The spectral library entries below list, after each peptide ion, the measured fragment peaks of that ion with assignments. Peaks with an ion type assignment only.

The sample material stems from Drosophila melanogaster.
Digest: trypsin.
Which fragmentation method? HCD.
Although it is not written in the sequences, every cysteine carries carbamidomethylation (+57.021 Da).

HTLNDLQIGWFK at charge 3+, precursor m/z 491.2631
pk 581.270 100 "b(5)", pk 537.284 41 "y(4)", pk 294.182 35 "y(2)", pk 650.369 32 "y(5)", pk 239.115 28 "b(2)", pk 563.260 24 "b(5)-H2O", pk 761.403 22 "y(6)-NH3", pk 159.092 21 "imm(W)"
pk 244.109 18 "internal GW", pk 110.072 18 "imm(H)", pk 147.113 15 "y(1)", pk 466.242 14 "b(4)", pk 694.356 13 "b(6)", pk 778.427 13 "y(6)", pk 101.072 13 "imm(Q)", pk 129.103 12 "y(1)-H2O"
pk 120.082 11 "imm(F)", pk 822.416 10 "b(7)", pk 357.194 9 "internal IGW", pk 352.199 8 "b(3)", pk 480.263 7 "y(3)", pk 197.129 6 "internal TL-H2O", pk 448.233 6 "b(4)-H2O", pk 676.344 6 "b(6)-H2O"
pk 130.087 6 "y(1)-NH3", pk 276.172 5 "y(2)-H2O", pk 666.361 5 "a(6)", pk 216.114 4 "internal GW-CO", pk 444.209 3 "internal TLND", pk 242.150 3 "internal LQ", pk 215.140 3 "internal TL", pk 504.261 3 "internal IGWF"
pk 299.172 2 "internal QIG", pk 804.399 2 "b(7)-H2O", pk 805.393 2 "b(7)-NH3"
Certainty: 0.99

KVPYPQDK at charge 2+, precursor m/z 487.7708
pk 129.103 100 "y(1)-H2O", pk 747.371 47 "y(6)", pk 147.113 10 "y(1)", pk 341.147 8 "internal PQD", pk 228.172 8 "b(2)", pk 130.087 6 "y(1)-NH3", pk 650.318 6 "y(5)", pk 374.189 5 "y(6)^2+"
pk 846.438 5 "y(7)", pk 262.141 5 "y(2)", pk 470.275 4 "b(4)-H2O", pk 244.131 4 "y(4)^2+", pk 469.242 3 "y(4)-H2O", pk 210.161 3 "b(2)-H2O", pk 601.265 3 "internal PYPQD", pk 101.108 3 "a(1)"
pk 390.201 2 "y(3)", pk 211.145 2 "b(2)-NH3", pk 479.253 1 "parent-NH3^2+"
Certainty: 0.99

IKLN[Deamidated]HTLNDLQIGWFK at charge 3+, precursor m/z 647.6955
pk 129.103 100 "y(1)-H2O", pk 120.082 28 "imm(F)", pk 537.284 25 "y(4)", pk 650.369 20 "y(5)", pk 294.183 18 "y(2)", pk 1120.583 14 "y(9)", pk 159.092 13 "imm(W)", pk 778.430 11 "y(6)"
pk 761.400 10 "y(6)-NH3", pk 147.114 10 "y(1)", pk 891.515 9 "y(7)", pk 242.187 8 "b(2)", pk 1233.667 7 "y(10)", pk 101.072 7 "imm(Q)", pk 1050.558 7 "b(9)", pk 850.447 6 "y(14)^2+"
pk 480.262 6 "y(3)", pk 1006.542 6 "y(8)", pk 1334.718 6 "y(11)", pk 130.087 5 "y(1)-NH3", pk 841.442 5 "y(14)-H2O^2+", pk 244.110 5 "internal GW", pk 366.179 5 "internal LN[Deamidated]H", pk 525.785 5 "b(9)^2+"
pk 110.072 4 "imm(H)", pk 467.225 4 "internal LN[Deamidated]HT", pk 225.099 4 "internal N[Deamidated]H-CO", pk 914.500 4 "y(15)^2+", pk 736.393 4 "y(12)^2+", pk 784.905 4 "y(13)-H2O^2+", pk 1163.640 3 "b(10)", pk 708.409 3 "b(6)"
pk 727.388 3 "y(12)-H2O^2+", pk 242.151 3 "internal LQ", pk 253.094 3 "internal N[Deamidated]H", pk 276.172 3 "y(2)-H2O", pk 355.273 3 "b(3)", pk 494.274 3 "internal KLN[Deamidated]H"
Certainty: 0.98

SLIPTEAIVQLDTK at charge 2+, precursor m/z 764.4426
pk 201.124 100 "b(2)", pk 1214.665 99 "y(11)", pk 173.129 75 "a(2)", pk 312.193 64 "internal IPT", pk 1016.561 36 "y(9)", pk 703.400 35 "y(6)", pk 399.189 32 "internal PTEA", pk 129.103 27 "y(1)-H2O"
pk 294.182 27 "internal IPT-H2O", pk 887.523 25 "y(8)", pk 284.198 25 "internal AIV", pk 816.483 24 "y(7)", pk 607.837 23 "y(11)^2+", pk 1117.614 21 "y(10)", pk 604.333 21 "y(5)", pk 248.161 21 "y(2)"
pk 512.273 18 "internal PTEAI", pk 310.141 17 "internal PTE-H2O", pk 328.152 15 "internal PTE", pk 611.343 14 "internal PTEAIV"
Certainty: 0.99